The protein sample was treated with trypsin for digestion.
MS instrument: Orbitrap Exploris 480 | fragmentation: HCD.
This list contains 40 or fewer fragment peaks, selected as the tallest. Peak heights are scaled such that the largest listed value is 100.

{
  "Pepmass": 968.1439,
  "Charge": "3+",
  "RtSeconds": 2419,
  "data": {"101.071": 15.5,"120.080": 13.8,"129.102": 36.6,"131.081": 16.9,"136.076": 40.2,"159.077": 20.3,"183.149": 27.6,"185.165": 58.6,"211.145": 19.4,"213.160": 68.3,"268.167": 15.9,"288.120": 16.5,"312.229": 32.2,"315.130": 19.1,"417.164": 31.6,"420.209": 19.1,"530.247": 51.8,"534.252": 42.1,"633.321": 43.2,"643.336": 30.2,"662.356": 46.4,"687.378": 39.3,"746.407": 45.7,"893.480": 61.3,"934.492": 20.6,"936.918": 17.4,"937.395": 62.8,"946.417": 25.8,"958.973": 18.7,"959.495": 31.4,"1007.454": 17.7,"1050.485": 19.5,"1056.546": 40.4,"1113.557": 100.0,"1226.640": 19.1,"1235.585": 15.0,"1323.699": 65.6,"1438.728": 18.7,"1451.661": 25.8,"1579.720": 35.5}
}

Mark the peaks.
420.209: y4, 534.252: y5, 633.321: y6, 746.407: y7, 893.480: y8, 1056.546: y9, 1113.557: y10, 1226.640: y11, 1323.699: y12, 662.356: y12^2, 1438.728: y13, 159.077: b2, 288.120: b3, 417.164: b4, 530.247: b5, 643.336: b6, 934.492: b8, 1235.585: b11, 1579.720: b14, 129.102: y1-H2O, 131.081: a2, 183.149: PL-CO internal, 185.165: IV-CO internal, 211.145: PL internal, 213.160: IV internal, 268.167: PLG internal, 101.071: immonium Q, 120.080: immonium F, 136.076: immonium Y

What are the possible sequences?
SAEELIKYGEDTQDPLGYFIVNGSEK
How sure: 99%

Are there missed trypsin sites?
1 in total, after K7.

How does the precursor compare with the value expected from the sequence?
That is an error of +6.2 ppm, since the calculated m/z is 968.1379.